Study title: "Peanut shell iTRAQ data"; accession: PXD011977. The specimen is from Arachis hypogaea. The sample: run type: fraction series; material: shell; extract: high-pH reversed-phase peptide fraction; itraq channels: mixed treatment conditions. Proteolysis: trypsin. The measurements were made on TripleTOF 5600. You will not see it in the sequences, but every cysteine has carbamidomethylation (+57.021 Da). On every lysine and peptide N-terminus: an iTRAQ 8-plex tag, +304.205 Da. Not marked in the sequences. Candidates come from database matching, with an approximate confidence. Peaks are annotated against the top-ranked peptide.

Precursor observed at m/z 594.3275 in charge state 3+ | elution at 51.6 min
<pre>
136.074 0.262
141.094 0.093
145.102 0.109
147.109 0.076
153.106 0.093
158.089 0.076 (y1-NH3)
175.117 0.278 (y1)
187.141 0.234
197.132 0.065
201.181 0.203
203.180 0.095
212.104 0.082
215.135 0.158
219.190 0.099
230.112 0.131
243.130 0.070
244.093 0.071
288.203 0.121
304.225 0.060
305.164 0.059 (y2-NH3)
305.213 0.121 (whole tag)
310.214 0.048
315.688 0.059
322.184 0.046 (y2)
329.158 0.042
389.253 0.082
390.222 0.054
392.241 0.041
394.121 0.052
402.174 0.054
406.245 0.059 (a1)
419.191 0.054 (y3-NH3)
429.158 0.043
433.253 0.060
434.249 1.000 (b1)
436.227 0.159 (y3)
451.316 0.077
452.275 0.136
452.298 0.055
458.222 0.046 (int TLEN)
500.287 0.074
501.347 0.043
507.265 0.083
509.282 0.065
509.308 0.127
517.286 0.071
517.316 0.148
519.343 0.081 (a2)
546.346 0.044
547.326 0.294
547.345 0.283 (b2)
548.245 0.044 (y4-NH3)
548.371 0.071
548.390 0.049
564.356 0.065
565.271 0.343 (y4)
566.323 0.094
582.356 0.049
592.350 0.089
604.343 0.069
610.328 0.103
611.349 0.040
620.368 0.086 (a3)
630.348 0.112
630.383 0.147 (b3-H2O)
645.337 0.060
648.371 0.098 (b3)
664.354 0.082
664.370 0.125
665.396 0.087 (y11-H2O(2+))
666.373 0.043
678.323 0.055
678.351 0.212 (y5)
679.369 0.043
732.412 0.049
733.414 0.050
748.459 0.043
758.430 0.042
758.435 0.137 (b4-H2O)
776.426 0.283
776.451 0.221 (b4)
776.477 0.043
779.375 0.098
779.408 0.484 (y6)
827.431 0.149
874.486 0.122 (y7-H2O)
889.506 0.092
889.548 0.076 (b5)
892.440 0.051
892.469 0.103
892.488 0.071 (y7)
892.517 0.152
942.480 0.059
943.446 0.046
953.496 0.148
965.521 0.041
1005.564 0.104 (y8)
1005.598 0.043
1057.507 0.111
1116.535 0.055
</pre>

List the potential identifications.
EITQLLTLENFR - 99%

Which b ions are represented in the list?
b1, b2, b3, b4 and b5.

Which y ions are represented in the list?
y1, y2, y3, y4, y5, y6, y7 and y8.